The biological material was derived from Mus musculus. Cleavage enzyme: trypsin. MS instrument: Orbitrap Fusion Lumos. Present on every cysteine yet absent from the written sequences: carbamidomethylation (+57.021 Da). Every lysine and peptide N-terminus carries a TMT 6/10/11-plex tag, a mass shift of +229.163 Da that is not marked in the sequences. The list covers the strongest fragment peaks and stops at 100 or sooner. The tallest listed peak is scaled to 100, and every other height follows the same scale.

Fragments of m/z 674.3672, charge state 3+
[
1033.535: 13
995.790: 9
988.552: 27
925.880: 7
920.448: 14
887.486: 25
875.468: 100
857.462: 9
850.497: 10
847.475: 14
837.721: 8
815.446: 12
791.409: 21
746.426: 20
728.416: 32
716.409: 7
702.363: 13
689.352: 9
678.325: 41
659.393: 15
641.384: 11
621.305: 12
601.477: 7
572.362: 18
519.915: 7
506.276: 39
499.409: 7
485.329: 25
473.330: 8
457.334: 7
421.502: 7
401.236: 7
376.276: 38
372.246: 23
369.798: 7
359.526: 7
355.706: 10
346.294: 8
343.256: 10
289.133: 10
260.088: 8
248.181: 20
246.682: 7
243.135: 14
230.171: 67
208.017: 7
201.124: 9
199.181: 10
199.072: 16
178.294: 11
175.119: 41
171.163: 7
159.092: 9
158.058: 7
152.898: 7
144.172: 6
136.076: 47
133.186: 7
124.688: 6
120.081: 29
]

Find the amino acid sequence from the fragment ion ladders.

Precursor at m/z 674.3672 and 3+, hence neutral mass 2020.080 Da.

y series, C-terminal residue first, counted from water plus a proton (19.018):
y1 175.119: +156.101 = R
y? 506.276: +331.157 = a gap, not read here
y? 621.305: +115.029 = D
y? 678.325: +57.020 = G
y? 791.409: +113.084 = L/I
y? 920.448: +129.039 = E
y? 1033.535: +113.087 = L/I
The last y ion falls 987.55 short of MH+, which corresponds to a gap, not read here

b ions, from the N-terminus, starting at a proton (1.007):
b2 372.246: +371.239 = possibly A + A, after taking off the terminal +229.16
b3 485.329: +113.083 = L/I
b4 572.362: +87.033 = S
b5 659.393: +87.031 = S
b6 746.426: +87.033 = S
b7 875.468: +129.042 = E
b8 988.552: +113.084 = L/I

Result: (371.239 Da)LSSSELLELGD(331.157 Da)R, incomplete where a mass is shown. L stands for leucine or isoleucine, which have the same mass.

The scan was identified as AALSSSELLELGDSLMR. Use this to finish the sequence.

371.239: (+229.16)-AA, 371.237 by calculation
331.157: SLM, 331.157 by calculation
The peptide's calculated mass is 2020.071 Da.

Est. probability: 0.99
Peak assignments: y1 at 175.119 | internal LS at 201.124 | cleaved tag at 230.171 | internal EL at 243.135 | internal GDS at 260.088 | y2-NH3 at 289.133 | b2 at 372.246 | y3-H2O at 401.236 | a3 at 457.334 | b3 at 485.329 | y4 at 506.276 | b4 at 572.362 | y5 at 621.305 | b5-H2O at 641.384 | b5 at 659.393 | y6 at 678.325 | b6-H2O at 728.416 | b6 at 746.426 | y7 at 791.409 | a7 at 847.475 | b7-H2O at 857.462 | b7 at 875.468 | y8 at 920.448 | b8 at 988.552 | y9 at 1033.535